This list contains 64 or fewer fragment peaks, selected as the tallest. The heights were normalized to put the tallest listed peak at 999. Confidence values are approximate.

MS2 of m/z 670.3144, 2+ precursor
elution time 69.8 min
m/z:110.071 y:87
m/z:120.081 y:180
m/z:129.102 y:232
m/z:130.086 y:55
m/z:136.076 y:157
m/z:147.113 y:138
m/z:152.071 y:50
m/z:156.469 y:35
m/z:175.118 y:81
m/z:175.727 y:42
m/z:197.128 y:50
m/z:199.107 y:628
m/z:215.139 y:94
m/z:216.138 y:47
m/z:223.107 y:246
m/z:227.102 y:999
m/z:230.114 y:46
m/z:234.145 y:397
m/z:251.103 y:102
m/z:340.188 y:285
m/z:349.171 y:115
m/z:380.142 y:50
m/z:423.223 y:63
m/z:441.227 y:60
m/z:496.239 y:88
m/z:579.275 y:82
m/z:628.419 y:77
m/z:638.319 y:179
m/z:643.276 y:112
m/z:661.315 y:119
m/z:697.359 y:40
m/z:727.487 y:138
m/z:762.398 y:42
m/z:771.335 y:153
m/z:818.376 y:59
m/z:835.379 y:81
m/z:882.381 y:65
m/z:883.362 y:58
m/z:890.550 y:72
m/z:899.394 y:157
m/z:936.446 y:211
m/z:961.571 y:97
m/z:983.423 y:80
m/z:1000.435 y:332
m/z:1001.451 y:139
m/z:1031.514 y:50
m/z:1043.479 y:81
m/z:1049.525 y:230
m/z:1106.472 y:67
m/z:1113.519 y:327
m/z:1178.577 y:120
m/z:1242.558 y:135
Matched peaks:
147.113  y1 +K
234.145  y2 +S
349.171  y3 +D
496.239  y4 +F
643.276  y5 +M[Oxidation]
771.335  y6 +Q
899.394  y7 +Q
1000.435  y8 +T
1113.519  y9 +L
1242.558  y10 +E
227.102  b2 +PE
340.188  b3 +L
441.227  b4 +T
697.359  b6 +QQ
1106.472  b9 +M[Oxidation]FD
129.102  y1-H2O
130.086  y1-NH3
216.138  y2-H2O
579.275  y5-CH4SO
882.381  y7-NH3
936.446  y8-CH4SO
983.423  y8-NH3
1049.525  y9-CH4SO
423.223  b4-H2O
199.107  a2
661.315  p-H2O 2+
197.128  internal LT-H2O
215.139  internal LT
230.114  internal TQ
120.081  imm(F)
First choice: PELTQQM[Oxidation]FDSK
Estimated probability: 99%
Calculated mass: 1338.6126 Da
Precursor error: +1.3 ppm
Intensity explained: 73%
Bond coverage: 10 of 10

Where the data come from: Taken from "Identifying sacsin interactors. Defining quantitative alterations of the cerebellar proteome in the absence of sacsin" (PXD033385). Organisms in this study: Homo sapiens and Mus musculus. Experimental condition: strain: C57BL/6; material: cerebellum; genotype: Sacs knockout; extract: whole tissue lysate (8 M urea); method: Orbitrap Exploris 480. Proteolysis was carried out with trypsin. The technique used to fragment the peptides was HCD.